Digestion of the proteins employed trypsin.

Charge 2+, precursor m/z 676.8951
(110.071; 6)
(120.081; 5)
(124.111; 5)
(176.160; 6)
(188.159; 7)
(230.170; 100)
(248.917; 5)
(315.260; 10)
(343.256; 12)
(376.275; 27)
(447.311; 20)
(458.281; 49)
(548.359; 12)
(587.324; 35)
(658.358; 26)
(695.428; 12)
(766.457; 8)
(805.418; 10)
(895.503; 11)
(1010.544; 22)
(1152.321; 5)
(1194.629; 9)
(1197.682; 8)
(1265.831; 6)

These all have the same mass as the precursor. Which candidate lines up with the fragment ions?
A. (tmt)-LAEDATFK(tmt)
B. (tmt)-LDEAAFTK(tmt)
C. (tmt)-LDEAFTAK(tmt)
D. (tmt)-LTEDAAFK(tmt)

C - (tmt)-LDEAFTAK(tmt).

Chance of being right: 0.99
Fragment matches: 120.081 (imm. F), 230.170 (intact tag), 315.260 (a1+), 343.256 (b1+), 376.275 (y1+), 447.311 (y2+), 458.281 (b2+), 548.359 (y3+), 587.324 (b3+), 658.358 (b4+), 695.428 (y4+), 766.457 (y5+), 805.418 (b5+), 895.503 (y6+), 1010.544 (y7+)